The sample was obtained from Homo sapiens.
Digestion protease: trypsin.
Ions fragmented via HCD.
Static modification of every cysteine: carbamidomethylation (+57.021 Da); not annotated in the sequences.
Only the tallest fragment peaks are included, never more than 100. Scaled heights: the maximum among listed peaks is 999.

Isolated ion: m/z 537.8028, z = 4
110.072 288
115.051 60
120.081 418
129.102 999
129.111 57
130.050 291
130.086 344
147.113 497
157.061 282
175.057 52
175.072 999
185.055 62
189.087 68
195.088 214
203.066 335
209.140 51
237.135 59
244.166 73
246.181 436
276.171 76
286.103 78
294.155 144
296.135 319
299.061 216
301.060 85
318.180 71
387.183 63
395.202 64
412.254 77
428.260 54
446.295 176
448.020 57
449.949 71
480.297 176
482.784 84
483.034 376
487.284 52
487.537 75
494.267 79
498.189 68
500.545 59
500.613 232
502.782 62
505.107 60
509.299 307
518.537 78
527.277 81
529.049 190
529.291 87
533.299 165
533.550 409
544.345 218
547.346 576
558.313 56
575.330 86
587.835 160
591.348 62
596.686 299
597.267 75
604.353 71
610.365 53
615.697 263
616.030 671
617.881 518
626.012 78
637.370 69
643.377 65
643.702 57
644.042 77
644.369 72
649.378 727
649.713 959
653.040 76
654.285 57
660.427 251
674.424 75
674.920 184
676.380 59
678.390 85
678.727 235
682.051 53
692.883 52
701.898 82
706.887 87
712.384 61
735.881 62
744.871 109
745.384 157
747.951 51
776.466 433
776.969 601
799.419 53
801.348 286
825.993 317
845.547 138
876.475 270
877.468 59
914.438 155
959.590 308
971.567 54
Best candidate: DSTGHVGFIFKNGKITSIVK
ID confidence: confident, 99%
Calculated monoisotopic mass: 2147.1739 Da
Explained intensity: 69%
Bonds covered: 17 of 19
Source protein: Syntenin-1 (SDCBP, O00560)
Protein positions: 204-223
Neutral mass: 2147.182 Da
Peak assignments:
| m/z | ion |
|---|---|
| 129.10 | y1-H2O+ |
| 175.07 | a2+ |
| 649.71 | y18+++ M+1 |
| 649.38 | y18+++ |
| 776.97 | y14++ M+1 |
| 547.35 | y5+ |
| 617.88 | y11++ |
| 147.11 | y1+ |
| 246.18 | y2+ |
| 776.47 | y14++ |
| 120.08 | F immonium |
| 533.55 | p-NH3++++ |
| 130.09 | y1-NH3+ |
| 203.07 | b2+ |
| 296.14 | int TGH |
| 825.99 | y15++ |
| 959.59 | y9+ |
| 596.69 | y16+++ |
| 110.07 | H immonium |
| 801.35 | b8+ |
| 615.70 | y17+++ |
| 660.43 | y6+ |
| 544.35 | y10++ |
| 195.09 | int GH |
| 446.30 | y4+ |
| 480.30 | y9++ |
| 533.30 | p-H2O++++ |
| 914.44 | b9+ |
| 294.16 | int GHV |
| 845.55 | y8+ |
| 744.87 | b14++ |
| 678.39 | y19+++ |
| 286.10 | b3-H2O+ |
| 412.25 | y11+++ |
| 276.17 | int FK |
| 674.42 | y12++ |
| 597.27 | b6+ |
| 487.54 | y18++++ M+1 |
| 449.95 | y12+++ |
| 318.18 | int GFI |
| 498.19 | b5+ |
| 189.09 | int ST |
| 395.20 | int TGHV |
| 735.88 | b14-H2O++ |
| 185.06 | b2-H2O+ |
| 237.14 | int HV |
| 654.29 | b7+ |
| 428.26 | int KNGK |
| 487.28 | y18++++ |
| 747.95 | y13++ |
| 209.14 | int HV-CO |